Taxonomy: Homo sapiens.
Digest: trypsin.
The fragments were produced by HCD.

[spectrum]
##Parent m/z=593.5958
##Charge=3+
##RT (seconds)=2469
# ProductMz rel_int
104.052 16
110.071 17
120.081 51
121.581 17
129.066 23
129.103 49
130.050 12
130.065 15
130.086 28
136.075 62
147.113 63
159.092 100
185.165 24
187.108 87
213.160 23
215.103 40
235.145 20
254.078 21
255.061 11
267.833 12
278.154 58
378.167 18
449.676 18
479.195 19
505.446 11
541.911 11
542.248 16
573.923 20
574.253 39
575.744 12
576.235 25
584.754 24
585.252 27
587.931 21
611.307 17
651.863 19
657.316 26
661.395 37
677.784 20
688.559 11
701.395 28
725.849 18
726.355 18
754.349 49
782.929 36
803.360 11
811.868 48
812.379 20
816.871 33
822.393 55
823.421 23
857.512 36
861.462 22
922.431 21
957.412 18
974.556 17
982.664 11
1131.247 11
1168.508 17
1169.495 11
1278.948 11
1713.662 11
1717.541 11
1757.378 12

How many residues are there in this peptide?
The peptide has 14 residues.

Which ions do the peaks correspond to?
147.113 [y1 +K], 278.154 [y2 +M], 611.307 [y4 +WF], 822.393 [y6 +PN], 657.316 [y10 2+], 725.849 [y11 2+ +H], 754.349 [y12 2+ +G], 811.868 [y13 2+ +D], 479.195 [b8 2+], 677.784 [b11 2+ +PNW], 129.103 [y1-H2O], 130.086 [y1-NH3], 803.360 [y13-NH3 2+], 254.078 [b2-H2O], 255.061 [b2-NH3], 575.744 [b10-H2O 2+], 576.235 [b10-NH3 2+], 129.066 [a1], 587.931 [precursor-NH3 3+], 104.052 [imm. M], 110.071 [imm. H], 120.081 [imm. F], 136.075 [imm. Y], 159.092 [imm. W], 726.355 [y11 2+ isotope]

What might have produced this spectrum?
1) [Acetyl]-NDGHYRGDPNWFMK	almost certain, 99%

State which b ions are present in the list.
b8 and b11.

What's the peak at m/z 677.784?
The ion observed at m/z 677.784 is b11 2+. It represents the first 11 residues (NDGHYRGDPNW), charge 2+.

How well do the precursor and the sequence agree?
The error is +1.4 ppm relative to the theoretical m/z of 593.5950.